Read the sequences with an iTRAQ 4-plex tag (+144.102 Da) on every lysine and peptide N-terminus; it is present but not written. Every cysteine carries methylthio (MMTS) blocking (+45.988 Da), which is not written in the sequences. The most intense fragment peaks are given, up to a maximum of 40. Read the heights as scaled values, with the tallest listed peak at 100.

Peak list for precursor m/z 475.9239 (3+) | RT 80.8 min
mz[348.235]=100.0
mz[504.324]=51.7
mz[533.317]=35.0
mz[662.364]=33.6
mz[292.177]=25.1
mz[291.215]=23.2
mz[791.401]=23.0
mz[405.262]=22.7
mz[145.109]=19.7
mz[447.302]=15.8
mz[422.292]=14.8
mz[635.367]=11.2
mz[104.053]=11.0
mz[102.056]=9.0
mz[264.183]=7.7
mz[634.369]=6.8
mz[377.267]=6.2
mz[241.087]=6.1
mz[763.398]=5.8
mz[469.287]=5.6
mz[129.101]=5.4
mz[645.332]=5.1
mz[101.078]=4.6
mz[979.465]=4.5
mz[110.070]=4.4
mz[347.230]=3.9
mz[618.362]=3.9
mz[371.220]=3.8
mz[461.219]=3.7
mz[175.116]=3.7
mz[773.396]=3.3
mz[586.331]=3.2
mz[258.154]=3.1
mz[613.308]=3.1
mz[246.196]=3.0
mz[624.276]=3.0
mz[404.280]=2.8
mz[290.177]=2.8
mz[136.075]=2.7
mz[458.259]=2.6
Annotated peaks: imm(E) = 102.06 | imm(M) = 104.05 | intact tag = 145.11 | a1+ = 264.18 | y1+ = 291.22 | b1+ = 292.18 | y2+ = 348.24 | a2+ = 377.27 | b2+ = 405.26 | y3+ = 447.30 | y4+ = 504.32 | b3+ = 533.32 | a4+ = 634.37 | y5+ = 635.37 | b4-NH3+ = 645.33 | b4+ = 662.36 | b5-H2O+ = 773.40 | b5+ = 791.40 | b7+ = 979.47
Proposed peptides:
- FLQEEMGVGK: 99%
Mods: only the fixed ones | Molecular formula: C58[13C]6H104N14[15N]2O18S | Error: -5.5 ppm | Protein: Isocitrate dehydrogenase [NADP] (DN052_06110, A0A2W1KUY0) | Residues: 177-186 | Taxon: Acidithiobacillus ferrooxidans

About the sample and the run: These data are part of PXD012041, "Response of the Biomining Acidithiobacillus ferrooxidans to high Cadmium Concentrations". The sample originates from Acidithiobacillus ferrooxidans ATCC 53993. Conditions of this sample: strain: ATCC 53993; material: cells; itraq mix: control (114), adapted to 100 mM CdSO4 (115), 60 min shock in 75 mM CdSO4 (116). The digestion used trypsin. Measurements were performed with TripleTOF 5600 as the instrument.